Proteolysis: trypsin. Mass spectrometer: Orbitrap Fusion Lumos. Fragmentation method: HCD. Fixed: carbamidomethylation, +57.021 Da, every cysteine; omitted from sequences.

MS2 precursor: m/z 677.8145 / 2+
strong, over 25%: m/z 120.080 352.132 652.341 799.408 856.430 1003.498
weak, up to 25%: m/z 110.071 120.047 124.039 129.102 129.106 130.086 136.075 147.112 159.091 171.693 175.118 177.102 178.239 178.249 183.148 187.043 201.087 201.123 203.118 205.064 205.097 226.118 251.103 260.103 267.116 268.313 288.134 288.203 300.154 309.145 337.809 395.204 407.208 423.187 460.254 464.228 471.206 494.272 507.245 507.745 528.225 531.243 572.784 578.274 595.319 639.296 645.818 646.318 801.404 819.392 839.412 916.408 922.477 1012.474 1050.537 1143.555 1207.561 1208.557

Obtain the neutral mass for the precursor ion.
By the relation M = (m/z − 1.00728) × 2, M is 1353.614 Da.

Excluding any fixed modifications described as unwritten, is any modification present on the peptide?
Yes, specifically oxidation on M3.

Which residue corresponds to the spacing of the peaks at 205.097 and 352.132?
The spacing of 147.035 matches methionine (M) with oxidation, whose residue mass is 147.035.

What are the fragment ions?
ion	m/z
imm F	120.080
imm Y	136.075
y(1)	175.118
a(2)	177.102
int TV	201.123
int GM(+15.99)	205.064
b(2)	205.097
b(3)-CH4SO	288.134
b(3)	352.132
y(3)	395.204
y(4)	494.272
y(5)	595.319
b(6)-CH4SO	639.296
p-CH4SO++	645.818
p-CH4SO++ M+1	646.318
y(6)	652.341
y(7)	799.408
y(8)	856.430
y(9)	1003.498
y(11)-CH4SO	1143.555
y(11)	1207.561

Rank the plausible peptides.
FGM(+15.99)FGFGTVGYR (confidence 0.99)